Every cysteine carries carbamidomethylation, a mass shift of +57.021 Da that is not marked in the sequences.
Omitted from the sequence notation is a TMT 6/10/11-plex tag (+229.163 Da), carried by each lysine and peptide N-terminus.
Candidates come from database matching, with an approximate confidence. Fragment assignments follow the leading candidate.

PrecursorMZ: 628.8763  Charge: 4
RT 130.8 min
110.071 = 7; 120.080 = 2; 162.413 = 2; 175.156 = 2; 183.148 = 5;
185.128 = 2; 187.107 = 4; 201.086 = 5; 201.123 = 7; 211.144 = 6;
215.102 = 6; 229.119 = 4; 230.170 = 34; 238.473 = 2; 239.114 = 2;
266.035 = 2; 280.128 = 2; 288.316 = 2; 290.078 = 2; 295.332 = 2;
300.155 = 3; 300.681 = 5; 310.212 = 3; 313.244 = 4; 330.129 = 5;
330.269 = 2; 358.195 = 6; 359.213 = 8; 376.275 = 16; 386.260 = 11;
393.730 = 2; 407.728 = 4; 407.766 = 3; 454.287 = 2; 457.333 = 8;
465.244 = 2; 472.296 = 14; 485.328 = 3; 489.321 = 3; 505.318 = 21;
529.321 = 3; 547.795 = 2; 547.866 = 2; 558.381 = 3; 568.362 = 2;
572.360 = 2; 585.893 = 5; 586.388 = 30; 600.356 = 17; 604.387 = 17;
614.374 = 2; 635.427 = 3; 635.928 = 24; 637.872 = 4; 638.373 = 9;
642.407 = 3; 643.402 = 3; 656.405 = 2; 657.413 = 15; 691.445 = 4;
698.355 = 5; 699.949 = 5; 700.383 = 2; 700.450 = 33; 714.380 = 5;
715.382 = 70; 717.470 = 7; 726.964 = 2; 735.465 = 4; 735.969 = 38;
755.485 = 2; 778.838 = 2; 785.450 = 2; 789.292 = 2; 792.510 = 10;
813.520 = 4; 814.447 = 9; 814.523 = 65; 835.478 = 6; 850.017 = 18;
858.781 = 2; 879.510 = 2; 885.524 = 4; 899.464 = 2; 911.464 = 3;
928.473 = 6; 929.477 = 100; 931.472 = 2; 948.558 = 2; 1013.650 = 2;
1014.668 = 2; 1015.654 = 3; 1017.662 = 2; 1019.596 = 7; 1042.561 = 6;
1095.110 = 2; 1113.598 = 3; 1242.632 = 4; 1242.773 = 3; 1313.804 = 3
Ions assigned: {"376.275": "y1", "505.318": "y2", "604.387": "y3", "717.470": "y4", "814.523": "y5", "407.766": "y5^2", "586.388": "y6^2", "635.928": "y7^2", "700.450": "y8^2", "735.969": "y9^2", "792.510": "y10^2", "850.017": "y11^2", "359.213": "b1", "472.296": "b2", "600.356": "b3", "715.382": "b4", "814.447": "b5", "929.477": "b6", "1042.561": "b7", "1113.598": "b8", "1242.632": "b9", "691.445": "y8-H2O^2", "726.964": "y9-H2O^2", "948.558": "y13-NH3^2", "454.287": "b2-H2O", "698.355": "b4-NH3", "911.464": "b6-H2O", "572.360": "a3", "183.148": "int(PL-CO)", "185.128": "int(LA)", "187.107": "int(DV-CO)", "201.086": "int(AE)", "201.123": "int(DL-CO)", "211.144": "int(PL)", "215.102": "int(DV)", "229.119": "int(DL)", "300.155": "int(DLA)", "310.212": "int(PLV)", "330.129": "int(DVD)", "457.333": "int(VK)", "657.413": "int(AEVK)", "230.170": "tag ion"}
Ranked matches: {"ELQDVDLAEVKPLVEK": "secure"}
Modified residues: only the fixed ones
Monoisotopic mass: 2511.4768 Da
Bonds covered: 15 of 15
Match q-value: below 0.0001
From protein: N-myc downstream-regulated gene 1 protein (NDRG1, A0ABI7WCY6)
Protein's organism: Felis catus

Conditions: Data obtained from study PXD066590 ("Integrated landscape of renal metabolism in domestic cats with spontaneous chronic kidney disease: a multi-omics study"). The origin of the sample is Felis catus. Sample details: material: kidney medulla. The peptides come from proteins digested with trypsin. Acquisition was done on Orbitrap Fusion Lumos.